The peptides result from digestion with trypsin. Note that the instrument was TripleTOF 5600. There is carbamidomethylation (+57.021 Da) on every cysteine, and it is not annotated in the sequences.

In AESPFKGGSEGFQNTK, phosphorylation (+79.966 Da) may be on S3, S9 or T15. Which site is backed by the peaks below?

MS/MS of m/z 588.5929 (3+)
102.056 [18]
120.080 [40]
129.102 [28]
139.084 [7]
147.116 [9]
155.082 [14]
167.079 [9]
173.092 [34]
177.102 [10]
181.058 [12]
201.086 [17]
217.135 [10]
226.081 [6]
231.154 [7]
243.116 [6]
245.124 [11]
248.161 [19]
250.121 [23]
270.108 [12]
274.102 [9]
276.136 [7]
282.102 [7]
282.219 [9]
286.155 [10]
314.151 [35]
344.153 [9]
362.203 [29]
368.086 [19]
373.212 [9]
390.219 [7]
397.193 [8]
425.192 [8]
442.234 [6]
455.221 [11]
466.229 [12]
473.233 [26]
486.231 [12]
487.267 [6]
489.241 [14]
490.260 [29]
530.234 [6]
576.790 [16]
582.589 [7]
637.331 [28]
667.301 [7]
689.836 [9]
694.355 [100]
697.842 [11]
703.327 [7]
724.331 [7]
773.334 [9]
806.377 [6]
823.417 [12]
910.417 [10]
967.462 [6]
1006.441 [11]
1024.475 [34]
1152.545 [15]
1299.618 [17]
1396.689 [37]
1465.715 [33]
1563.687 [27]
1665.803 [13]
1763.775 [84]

The modification is on S3: AES(ph)PFKGGSEGFQNTK. The signal assigned to b3 at 368.086, y10 at 1024.475 and y13 at 1396.689 is compatible with S3 and not with S9. A modification at S3 accounts for y6 at 694.355, y10 at 1024.475 and y13 at 1396.689, whereas one at T15 does not.

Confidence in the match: 99%
Marked peaks: 248.161 y2 +TK, 362.203 y3 +N, 490.260 y4 +Q, 637.331 y5 +F, 694.355 y6 +G, 910.417 y8 +SE, 967.462 y9 +G, 1024.475 y10 +G, 1152.545 y11 +K, 576.790 y11^2, 1299.618 y12 +F, 1396.689 y13 +P, 1563.687 y14 +S(ph), 201.086 b2 +AE, 368.086 b3 +S(ph), 129.102 y1-H2O, 473.233 y4-NH3, 806.377 y7-NH3, 1006.441 y10-H2O, 689.836 y13-H2O^2, 1465.715 y14-H3PO4, 773.334 y14-H2O^2, 270.108 b3-H3PO4, 173.092 a2, 582.589 precursor-H2O^3, 1763.775 precursor, 274.102 int. GSE, 276.136 int. FQ, 487.267 int. PFKGG, 102.056 E immonium, 120.080 F immonium